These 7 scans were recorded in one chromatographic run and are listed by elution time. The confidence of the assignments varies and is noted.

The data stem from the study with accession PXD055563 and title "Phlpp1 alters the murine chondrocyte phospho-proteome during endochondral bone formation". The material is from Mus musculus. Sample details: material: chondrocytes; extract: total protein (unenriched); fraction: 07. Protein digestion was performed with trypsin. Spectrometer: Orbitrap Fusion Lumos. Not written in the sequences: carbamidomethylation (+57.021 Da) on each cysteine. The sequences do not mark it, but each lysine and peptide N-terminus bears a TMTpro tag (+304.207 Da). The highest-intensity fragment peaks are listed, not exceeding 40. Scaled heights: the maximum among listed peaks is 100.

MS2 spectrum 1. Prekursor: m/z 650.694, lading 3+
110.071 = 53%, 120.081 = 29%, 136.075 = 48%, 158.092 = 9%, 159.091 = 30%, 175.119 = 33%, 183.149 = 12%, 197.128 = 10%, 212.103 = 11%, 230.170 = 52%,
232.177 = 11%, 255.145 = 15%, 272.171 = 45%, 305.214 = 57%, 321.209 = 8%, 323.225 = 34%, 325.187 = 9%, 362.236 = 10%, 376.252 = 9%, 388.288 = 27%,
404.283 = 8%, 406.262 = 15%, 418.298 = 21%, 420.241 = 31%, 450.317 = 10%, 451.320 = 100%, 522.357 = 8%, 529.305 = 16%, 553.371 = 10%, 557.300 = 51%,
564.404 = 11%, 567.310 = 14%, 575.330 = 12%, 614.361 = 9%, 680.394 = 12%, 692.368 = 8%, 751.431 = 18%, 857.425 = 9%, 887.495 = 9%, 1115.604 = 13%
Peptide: TSPAGGTWSSVVSGVPR at M+1
Probability: 70%
Lower-ranked matches: anything else, probability 30%
Precursor neutral mass: 1949.060 Da (M+1 peak)
Fragment assignments:
110.071 = 53% = ?, 120.081 = 29% = ?, 136.075 = 48% = ?, 158.092 = 9% = y1-NH3+, 159.091 = 30% = W immonium, 175.119 = 33% = y1+, 183.149 = 12% = ?, 197.128 = 10% = ?, 212.103 = 11% = ?, 230.170 = 52% = ?,
232.177 = 11% = ?, 255.145 = 15% = y2-NH3+, 272.171 = 45% = y2+, 305.214 = 57% = whole tag, 321.209 = 8% = ?, 323.225 = 34% = ?, 325.187 = 9% = ?, 362.236 = 10% = ?, 376.252 = 9% = ?, 388.288 = 27% = ?,
404.283 = 8% = ?, 406.262 = 15% = b1+, 418.298 = 21% = ?, 420.241 = 31% = ?, 450.317 = 10% = ?, 451.320 = 100% = ?, 522.357 = 8% = ?, 529.305 = 16% = ?, 553.371 = 10% = ?, 557.300 = 51% = ?,
564.404 = 11% = ?, 567.310 = 14% = ?, 575.330 = 12% = ?, 614.361 = 9% = y6+, 680.394 = 12% = ?, 692.368 = 8% = ?, 751.431 = 18% = ?, 857.425 = 9% = ?, 887.495 = 9% = y9+, 1115.604 = 13% = ?

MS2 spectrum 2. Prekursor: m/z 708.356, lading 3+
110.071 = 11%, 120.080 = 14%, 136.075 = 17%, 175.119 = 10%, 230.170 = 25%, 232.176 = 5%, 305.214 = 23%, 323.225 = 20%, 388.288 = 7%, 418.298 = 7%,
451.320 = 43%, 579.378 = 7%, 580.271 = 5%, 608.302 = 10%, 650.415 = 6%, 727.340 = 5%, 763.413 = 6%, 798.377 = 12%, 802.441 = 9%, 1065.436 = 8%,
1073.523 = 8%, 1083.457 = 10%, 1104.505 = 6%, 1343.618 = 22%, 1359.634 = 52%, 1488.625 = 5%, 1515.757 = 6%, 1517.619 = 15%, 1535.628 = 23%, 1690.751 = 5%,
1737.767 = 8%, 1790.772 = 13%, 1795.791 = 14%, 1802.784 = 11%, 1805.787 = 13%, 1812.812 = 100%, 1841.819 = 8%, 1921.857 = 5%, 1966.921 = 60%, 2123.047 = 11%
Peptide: unidentified
Precursor neutral mass: 2122.046 Da

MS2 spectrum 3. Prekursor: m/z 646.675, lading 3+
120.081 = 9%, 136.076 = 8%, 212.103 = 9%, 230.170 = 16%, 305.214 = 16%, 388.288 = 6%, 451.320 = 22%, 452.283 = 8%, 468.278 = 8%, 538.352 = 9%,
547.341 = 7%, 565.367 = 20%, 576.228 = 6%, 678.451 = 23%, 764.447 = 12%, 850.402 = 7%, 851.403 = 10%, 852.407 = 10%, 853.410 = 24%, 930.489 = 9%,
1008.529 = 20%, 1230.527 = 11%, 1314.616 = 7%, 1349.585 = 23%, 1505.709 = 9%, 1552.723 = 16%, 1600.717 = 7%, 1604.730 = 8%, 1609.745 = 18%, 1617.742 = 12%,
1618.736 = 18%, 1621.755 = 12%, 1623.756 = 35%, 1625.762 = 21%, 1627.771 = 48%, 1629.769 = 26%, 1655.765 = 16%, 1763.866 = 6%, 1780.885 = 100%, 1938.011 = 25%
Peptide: YALYDASFETK with a sodium ion in place of a proton (+21.982 Da) (unlocalised)
Probability: 40%
Lower-ranked matches: anything else, probability 60%
Precursor neutral mass: 1937.003 Da
Fragment assignments:
120.081 = 9% = F immonium, 136.076 = 8% = Y immonium, 212.103 = 9% = ?, 230.170 = 16% = ?, 305.214 = 16% = whole tag, 388.288 = 6% = ?, 451.320 = 22% = y1+, 452.283 = 8% = ?, 468.278 = 8% = b1+, 538.352 = 9% = ?,
547.341 = 7% = ?, 565.367 = 20% = ?, 576.228 = 6% = ?, 678.451 = 23% = ?, 764.447 = 12% = ?, 850.402 = 7% = ?, 851.403 = 10% = ?, 852.407 = 10% = ?, 853.410 = 24% = ?, 930.489 = 9% = b5+,
1008.529 = 20% = y6+, 1230.527 = 11% = ?, 1314.616 = 7% = ?, 1349.585 = 23% = ?, 1505.709 = 9% = ?, 1552.723 = 16% = ?, 1600.717 = 7% = ?, 1604.730 = 8% = ?, 1609.745 = 18% = ?, 1617.742 = 12% = ?,
1618.736 = 18% = ?, 1621.755 = 12% = ?, 1623.756 = 35% = ?, 1625.762 = 21% = ?, 1627.771 = 48% = ?, 1629.769 = 26% = ?, 1655.765 = 16% = ?, 1763.866 = 6% = ?, 1780.885 = 100% = ?, 1938.011 = 25% = precursor+

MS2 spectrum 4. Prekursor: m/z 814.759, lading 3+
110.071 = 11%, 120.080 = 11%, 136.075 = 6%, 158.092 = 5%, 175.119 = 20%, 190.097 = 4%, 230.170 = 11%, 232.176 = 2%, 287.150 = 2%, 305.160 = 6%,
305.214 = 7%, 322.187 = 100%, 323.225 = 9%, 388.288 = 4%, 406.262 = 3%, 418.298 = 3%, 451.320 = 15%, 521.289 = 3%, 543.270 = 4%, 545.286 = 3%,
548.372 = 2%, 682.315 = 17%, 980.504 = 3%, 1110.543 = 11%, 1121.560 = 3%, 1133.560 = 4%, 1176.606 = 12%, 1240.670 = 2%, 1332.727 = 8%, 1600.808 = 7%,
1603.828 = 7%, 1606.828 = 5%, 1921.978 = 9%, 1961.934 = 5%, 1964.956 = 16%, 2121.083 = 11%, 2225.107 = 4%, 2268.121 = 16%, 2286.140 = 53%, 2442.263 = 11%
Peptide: TDLEKDIISDTSGDFR, carrying a sodium ion in place of a proton (+21.982 Da) at an undetermined site
Probability: 40%
Lower-ranked matches: anything else, probability 60%
Precursor neutral mass: 2441.255 Da
Fragment assignments:
110.071 = 11% = ?, 120.080 = 11% = F immonium, 136.075 = 6% = ?, 158.092 = 5% = y1-NH3+, 175.119 = 20% = y1+, 190.097 = 4% = ?, 230.170 = 11% = ?, 232.176 = 2% = ?, 287.150 = 2% = ?, 305.160 = 6% = y2-NH3+,
305.214 = 7% = whole tag, 322.187 = 100% = y2+, 323.225 = 9% = ?, 388.288 = 4% = ?, 406.262 = 3% = b1+, 418.298 = 3% = ?, 451.320 = 15% = ?, 521.289 = 3% = b2+, 543.270 = 4% = ?, 545.286 = 3% = ?,
548.372 = 2% = ?, 682.315 = 17% = y6+, 980.504 = 3% = ?, 1110.543 = 11% = y10+, 1121.560 = 3% = ?, 1133.560 = 4% = ?, 1176.606 = 12% = ?, 1240.670 = 2% = ?, 1332.727 = 8% = b6+, 1600.808 = 7% = ?,
1603.828 = 7% = ?, 1606.828 = 5% = ?, 1921.978 = 9% = y14+, 1961.934 = 5% = ?, 1964.956 = 16% = ?, 2121.083 = 11% = b14+, 2225.107 = 4% = ?, 2268.121 = 16% = ?, 2286.140 = 53% = ?, 2442.263 = 11% = precursor+

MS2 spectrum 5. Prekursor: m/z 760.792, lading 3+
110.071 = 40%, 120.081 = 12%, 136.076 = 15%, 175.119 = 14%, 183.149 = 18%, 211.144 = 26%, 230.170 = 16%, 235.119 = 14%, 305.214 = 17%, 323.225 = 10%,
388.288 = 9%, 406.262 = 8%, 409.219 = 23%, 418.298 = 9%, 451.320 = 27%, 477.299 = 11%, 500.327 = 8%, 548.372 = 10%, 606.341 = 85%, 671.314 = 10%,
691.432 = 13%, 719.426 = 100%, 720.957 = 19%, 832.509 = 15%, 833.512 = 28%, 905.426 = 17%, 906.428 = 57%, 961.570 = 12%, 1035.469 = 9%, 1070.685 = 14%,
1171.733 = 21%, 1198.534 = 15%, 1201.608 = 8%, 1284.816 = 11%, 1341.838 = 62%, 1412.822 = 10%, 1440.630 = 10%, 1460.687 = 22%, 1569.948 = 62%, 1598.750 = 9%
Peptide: KYVATLGVEVHPLVF
Probability: 98%
Lower-ranked matches: none found
Monoisotopic mass: 2279.3539 Da; Matched intensity: 31%; Taxon: Mus musculus; Precursor neutral mass: 2279.354 Da; Cleavage: one end was not made by the enzyme; Residues whose order the peaks leave open: K1-V3, V10-F15
Fragment assignments:
110.071 = 40% = H immonium, 120.081 = 12% = F immonium, 136.076 = 15% = Y immonium, 175.119 = 14% = ?, 183.149 = 18% = ?, 211.144 = 26% = ?, 230.170 = 16% = ?, 235.119 = 14% = ?, 305.214 = 17% = whole tag, 323.225 = 10% = ?,
388.288 = 9% = ?, 406.262 = 8% = ?, 409.219 = 23% = ?, 418.298 = 9% = ?, 451.320 = 27% = ?, 477.299 = 11% = ?, 500.327 = 8% = b3++, 548.372 = 10% = ?, 606.341 = 85% = ?, 671.314 = 10% = ?,
691.432 = 13% = ?, 719.426 = 100% = ?, 720.957 = 19% = b8++, 832.509 = 15% = ?, 833.512 = 28% = ?, 905.426 = 17% = ?, 906.428 = 57% = ?, 961.570 = 12% = ?, 1035.469 = 9% = ?, 1070.685 = 14% = b4+,
1171.733 = 21% = b5+, 1198.534 = 15% = ?, 1201.608 = 8% = ?, 1284.816 = 11% = b6+, 1341.838 = 62% = b7+, 1412.822 = 10% = ?, 1440.630 = 10% = ?, 1460.687 = 22% = ?, 1569.948 = 62% = b9+, 1598.750 = 9% = ?

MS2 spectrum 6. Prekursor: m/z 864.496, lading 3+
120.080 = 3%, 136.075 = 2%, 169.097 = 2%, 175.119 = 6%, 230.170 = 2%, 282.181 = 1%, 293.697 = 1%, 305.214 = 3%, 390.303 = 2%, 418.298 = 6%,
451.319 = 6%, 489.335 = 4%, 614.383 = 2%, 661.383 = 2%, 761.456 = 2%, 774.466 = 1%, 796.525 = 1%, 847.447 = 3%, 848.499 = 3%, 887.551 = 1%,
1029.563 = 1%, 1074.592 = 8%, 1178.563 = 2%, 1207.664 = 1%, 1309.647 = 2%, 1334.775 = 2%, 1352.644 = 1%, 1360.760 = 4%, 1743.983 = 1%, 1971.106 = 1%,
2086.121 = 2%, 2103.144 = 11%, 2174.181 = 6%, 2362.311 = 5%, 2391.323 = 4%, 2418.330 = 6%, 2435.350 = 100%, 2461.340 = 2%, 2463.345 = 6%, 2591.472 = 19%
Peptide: LAPPLVTLLSGEPEVQYVALR and a sodium ion in place of a proton (+21.982 Da), position not fixed by the fragments
Probability: 40%
Lower-ranked matches: anything else, probability 60%
Precursor neutral mass: 2590.466 Da
Fragment assignments:
120.080 = 3% = ?, 136.075 = 2% = Y immonium, 169.097 = 2% = ?, 175.119 = 6% = y1+, 230.170 = 2% = ?, 282.181 = 1% = ?, 293.697 = 1% = ?, 305.214 = 3% = whole tag, 390.303 = 2% = a1+, 418.298 = 6% = b1+,
451.319 = 6% = ?, 489.335 = 4% = b2+, 614.383 = 2% = ?, 661.383 = 2% = ?, 761.456 = 2% = ?, 774.466 = 1% = ?, 796.525 = 1% = b5+, 847.447 = 3% = ?, 848.499 = 3% = y7+, 887.551 = 1% = ?,
1029.563 = 1% = ?, 1074.592 = 8% = y9+, 1178.563 = 2% = ?, 1207.664 = 1% = ?, 1309.647 = 2% = ?, 1334.775 = 2% = ?, 1352.644 = 1% = y12-NH3+, 1360.760 = 4% = ?, 1743.983 = 1% = b14+, 1971.106 = 1% = b16+,
2086.121 = 2% = y19-NH3+, 2103.144 = 11% = y19+, 2174.181 = 6% = y20+, 2362.311 = 5% = ?, 2391.323 = 4% = ?, 2418.330 = 6% = ?, 2435.350 = 100% = ?, 2461.340 = 2% = ?, 2463.345 = 6% = ?, 2591.472 = 19% = precursor+

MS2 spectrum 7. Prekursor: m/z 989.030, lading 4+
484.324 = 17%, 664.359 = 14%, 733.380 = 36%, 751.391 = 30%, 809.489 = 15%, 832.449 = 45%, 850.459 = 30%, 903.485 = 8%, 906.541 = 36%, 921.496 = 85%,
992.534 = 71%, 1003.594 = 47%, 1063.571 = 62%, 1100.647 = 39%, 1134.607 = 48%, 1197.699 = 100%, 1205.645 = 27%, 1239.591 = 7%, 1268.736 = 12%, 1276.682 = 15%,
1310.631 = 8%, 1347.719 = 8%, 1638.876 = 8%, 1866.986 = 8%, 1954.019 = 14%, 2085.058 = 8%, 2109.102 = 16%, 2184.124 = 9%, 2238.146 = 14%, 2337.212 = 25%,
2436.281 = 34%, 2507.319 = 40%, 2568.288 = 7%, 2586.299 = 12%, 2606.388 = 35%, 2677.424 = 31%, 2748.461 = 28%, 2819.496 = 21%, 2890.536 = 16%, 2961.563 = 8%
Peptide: GSSGASVAAAAAAAVAVVESMVTATEVAPPPPPVEVPIR with a sodium ion in place of a proton (+21.982 Da); the site is not settled
Probability: 90%
Lower-ranked matches: none found
Taxon: Mus musculus; Precursor neutral mass: 3952.091 Da
Fragment assignments:
484.324 = 17% = y4+, 664.359 = 14% = b5+, 733.380 = 36% = b6-H2O+, 751.391 = 30% = b6+, 809.489 = 15% = y7+, 832.449 = 45% = b7-H2O+, 850.459 = 30% = b7+, 903.485 = 8% = b8-H2O+, 906.541 = 36% = y8+, 921.496 = 85% = b8+,
992.534 = 71% = b9+, 1003.594 = 47% = y9+, 1063.571 = 62% = b10+, 1100.647 = 39% = y10+, 1134.607 = 48% = b11+, 1197.699 = 100% = y11+, 1205.645 = 27% = b12+, 1239.591 = 7% = ?, 1268.736 = 12% = y12+, 1276.682 = 15% = b13+,
1310.631 = 8% = ?, 1347.719 = 8% = b14+, 1638.876 = 8% = ?, 1866.986 = 8% = b19+, 1954.019 = 14% = b20+, 2085.058 = 8% = b21+, 2109.102 = 16% = ?, 2184.124 = 9% = b22+, 2238.146 = 14% = y21+, 2337.212 = 25% = y22+,
2436.281 = 34% = y23+, 2507.319 = 40% = y24+, 2568.288 = 7% = b26-H2O+, 2586.299 = 12% = b26+, 2606.388 = 35% = y25+, 2677.424 = 31% = y26+, 2748.461 = 28% = y27+, 2819.496 = 21% = y28+, 2890.536 = 16% = y29+, 2961.563 = 8% = y30+